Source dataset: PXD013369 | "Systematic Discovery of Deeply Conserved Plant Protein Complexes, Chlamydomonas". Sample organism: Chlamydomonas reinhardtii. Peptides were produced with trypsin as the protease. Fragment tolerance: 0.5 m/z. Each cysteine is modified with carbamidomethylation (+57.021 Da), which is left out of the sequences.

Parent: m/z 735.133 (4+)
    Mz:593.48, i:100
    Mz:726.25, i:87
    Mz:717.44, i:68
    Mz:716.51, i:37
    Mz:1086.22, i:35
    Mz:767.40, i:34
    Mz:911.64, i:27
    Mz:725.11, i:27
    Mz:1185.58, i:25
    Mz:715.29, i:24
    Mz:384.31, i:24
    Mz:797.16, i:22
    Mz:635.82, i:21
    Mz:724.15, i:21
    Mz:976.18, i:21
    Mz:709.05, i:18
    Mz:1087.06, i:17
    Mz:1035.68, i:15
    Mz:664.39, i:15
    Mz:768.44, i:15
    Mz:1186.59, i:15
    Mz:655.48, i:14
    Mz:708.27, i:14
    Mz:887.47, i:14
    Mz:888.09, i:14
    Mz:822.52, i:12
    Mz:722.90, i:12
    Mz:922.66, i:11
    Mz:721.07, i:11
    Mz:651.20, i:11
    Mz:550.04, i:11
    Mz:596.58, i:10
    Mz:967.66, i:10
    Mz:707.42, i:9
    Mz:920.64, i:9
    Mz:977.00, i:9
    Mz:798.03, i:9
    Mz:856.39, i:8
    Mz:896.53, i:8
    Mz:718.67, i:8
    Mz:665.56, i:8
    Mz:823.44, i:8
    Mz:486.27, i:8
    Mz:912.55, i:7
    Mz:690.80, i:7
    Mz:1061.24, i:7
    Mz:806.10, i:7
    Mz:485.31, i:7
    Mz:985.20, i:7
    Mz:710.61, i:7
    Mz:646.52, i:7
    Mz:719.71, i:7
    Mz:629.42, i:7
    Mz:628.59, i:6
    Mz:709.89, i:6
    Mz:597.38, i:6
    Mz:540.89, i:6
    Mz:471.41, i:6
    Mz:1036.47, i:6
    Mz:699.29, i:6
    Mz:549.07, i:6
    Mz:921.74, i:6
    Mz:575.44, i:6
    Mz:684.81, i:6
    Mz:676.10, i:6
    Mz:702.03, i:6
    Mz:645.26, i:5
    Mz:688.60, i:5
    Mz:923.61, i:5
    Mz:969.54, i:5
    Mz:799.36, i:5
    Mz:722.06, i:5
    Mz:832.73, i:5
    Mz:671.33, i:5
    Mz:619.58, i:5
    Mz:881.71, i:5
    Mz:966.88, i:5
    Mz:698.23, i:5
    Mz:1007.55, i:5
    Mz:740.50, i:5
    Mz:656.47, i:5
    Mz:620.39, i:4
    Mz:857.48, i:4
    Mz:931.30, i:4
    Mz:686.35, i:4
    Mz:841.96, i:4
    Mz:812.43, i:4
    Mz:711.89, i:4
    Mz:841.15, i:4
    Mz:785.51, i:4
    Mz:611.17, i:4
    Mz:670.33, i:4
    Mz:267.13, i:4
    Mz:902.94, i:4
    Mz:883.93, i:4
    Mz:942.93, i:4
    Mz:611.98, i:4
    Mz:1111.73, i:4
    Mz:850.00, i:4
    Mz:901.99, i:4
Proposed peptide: KGEGQGEIGIEGTAIEEADKGTPALPELK (0.99)
Modified residues: none
Elemental formula: C126H209N33O47
Theoretical neutral mass: 2936.4979 Da
Intensity explained: 26%
Bonds covered: 11 of 28
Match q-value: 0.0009
Residues the ladder does not order: K1-E7, G12-A14, E17-T22, A24-L25, P26-K29
Fragment matches:
384.31,y7 2+
486.27,y4
550.04,b11 2+
655.48,b14-H2O 2+
664.39,b14 2+
670.33,y6
686.35,b7
721.07,b15 2+
767.40,y7
768.44,y7 isotope
785.51,b16 2+
797.16,y15-H2O 2+
799.36,b8
806.10,y15 2+
856.39,b9
857.48,b9 isotope
911.64,y18-H2O 2+
920.64,y18 2+
969.54,b10
976.18,y19-H2O 2+
985.20,y19 2+
1035.68,b21 2+ or y10-H2O
1086.22,b22 2+